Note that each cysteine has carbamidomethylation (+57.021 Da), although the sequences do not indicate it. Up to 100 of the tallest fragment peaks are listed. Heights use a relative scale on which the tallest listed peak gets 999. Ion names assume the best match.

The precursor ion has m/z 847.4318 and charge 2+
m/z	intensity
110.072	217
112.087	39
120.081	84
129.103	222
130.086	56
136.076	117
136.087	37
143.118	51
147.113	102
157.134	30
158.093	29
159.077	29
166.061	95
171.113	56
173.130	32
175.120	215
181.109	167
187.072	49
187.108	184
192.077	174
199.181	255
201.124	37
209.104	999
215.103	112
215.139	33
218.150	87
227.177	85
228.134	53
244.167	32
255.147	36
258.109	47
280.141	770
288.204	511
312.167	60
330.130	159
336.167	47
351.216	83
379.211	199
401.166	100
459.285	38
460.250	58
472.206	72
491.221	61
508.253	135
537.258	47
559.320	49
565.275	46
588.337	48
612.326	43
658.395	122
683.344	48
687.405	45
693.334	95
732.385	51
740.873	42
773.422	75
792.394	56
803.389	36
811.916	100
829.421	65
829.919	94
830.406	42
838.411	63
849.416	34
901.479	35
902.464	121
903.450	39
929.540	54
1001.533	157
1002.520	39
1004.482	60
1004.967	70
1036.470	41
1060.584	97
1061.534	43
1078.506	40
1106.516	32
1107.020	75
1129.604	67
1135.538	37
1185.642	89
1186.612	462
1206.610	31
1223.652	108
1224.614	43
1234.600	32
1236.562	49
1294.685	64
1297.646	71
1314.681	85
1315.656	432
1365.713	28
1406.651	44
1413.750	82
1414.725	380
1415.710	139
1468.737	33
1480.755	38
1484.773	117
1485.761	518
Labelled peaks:
y1 +R: 175.120
y2 +L: 288.204
y4 +GN(deam): 460.250
y5 +V: 559.320
y6 +V: 658.395
y7 +D: 773.422
y8 +E: 902.464
y9 +V: 1001.533
y10 +Q: 1129.604
y11 +G: 1186.612
y12 +E: 1315.656
y13 +V: 1414.725
y14 +A: 1485.761
y15^2+ +H: 811.916
b2 +AH: 209.104
b3 +A: 280.141
b4 +V: 379.211
b5 +E: 508.253
b6 +G: 565.275
b7 +Q: 693.334
b8 +V: 792.394
b10 +ED: 1036.470
b11 +V: 1135.538
b12 +V: 1234.600
b14 +GN(deam): 1406.651
y1-NH3: 158.093
y12-H2O: 1297.646
y14-NH3: 1468.737
y15-NH3^2+: 803.389
b9-H2O: 903.450
a2: 181.109
a4: 351.216
a12: 1206.610
AV-CO internal: 143.118
EG-CO internal: 159.077
AV internal: 171.113
EG internal: 187.072
DV-CO internal: 187.108
DV internal: 215.103
QV internal: 228.134
QVED internal: 472.206
imm H: 110.072
imm R-NH3: 112.087
Sequence: AHAVEGQVEDVVGN(deam)LR, secure, 99%
Chemical formula: C71H116N22O26
Calculated mass: 1692.8431 Da
Mass error: +3.5 ppm
Backbone bonds with an ion: 14 of 15
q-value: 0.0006
Protein: Laminin subunit beta-3 (LAMB3, Q13751)
Protein positions: 973-988
Neutral mass: 1692.849 Da
Stretches of unproven order: G13-N14

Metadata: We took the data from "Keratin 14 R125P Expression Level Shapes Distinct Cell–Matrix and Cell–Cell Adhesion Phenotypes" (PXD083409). Origin (species): Homo sapiens. Experimental condition: material: integrin adhesion complexes from keratinocytes; time: 72 h culture; extract: DTBP-crosslinked integrin adhesion complex isolation, in-gel trypsin digestion. Enzyme used for proteolysis: trypsin. Which instrument? Q Exactive HF.